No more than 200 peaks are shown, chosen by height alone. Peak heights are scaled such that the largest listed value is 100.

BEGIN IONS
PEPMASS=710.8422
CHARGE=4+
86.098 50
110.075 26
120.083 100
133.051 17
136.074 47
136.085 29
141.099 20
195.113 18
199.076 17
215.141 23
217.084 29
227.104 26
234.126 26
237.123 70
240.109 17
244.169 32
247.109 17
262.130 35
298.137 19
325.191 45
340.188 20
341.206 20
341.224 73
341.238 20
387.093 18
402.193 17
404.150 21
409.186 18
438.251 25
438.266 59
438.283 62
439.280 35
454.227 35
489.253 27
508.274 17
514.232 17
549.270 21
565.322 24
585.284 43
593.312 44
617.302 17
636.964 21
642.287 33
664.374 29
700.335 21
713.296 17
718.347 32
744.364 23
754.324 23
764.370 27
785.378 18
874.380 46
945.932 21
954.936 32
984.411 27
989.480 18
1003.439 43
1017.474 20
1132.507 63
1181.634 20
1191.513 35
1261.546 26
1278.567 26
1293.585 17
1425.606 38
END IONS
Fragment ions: 585.284 y5, 642.287 y6 +G, 874.380 y8 +TM, 1003.439 y9 +E, 1191.513 y11 +TS, 1278.567 y12 +S, 1425.606 y13 +F, 713.296 y13^2, 954.936 y18^2, 636.964 y18^3, 409.186 b3 +FNF, 593.312 b5 +LA, 945.932 y18-H2O^2, 1181.634 b11-H2O, 234.126 a2, 340.188 internal-PEL, 86.098 imm. L/I, 110.075 imm. H, 120.083 imm. F
Interpretation: FNFLAPELPAVSEFSTSETMGHSADR
Estimated confidence: good, 90%
Monoisotopic mass: 2839.3123 Da
Mass error: +9.6 ppm
Explained intensity: 33%
Backbone bonds with an ion: 10 of 25
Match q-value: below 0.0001
Residues the ladder does not order: F1-F3, L4-A5, P6-L8, P9-E13, T16-S17, T19-M20, H22-R26

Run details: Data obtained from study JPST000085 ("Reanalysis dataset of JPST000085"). organism=Homo sapiens. Sample details: strain: 585A1 induced pluripotent stem cell line; material: cells. For digestion, trypsin was used. Tandem mass spectra were obtained on TripleTOF 5600.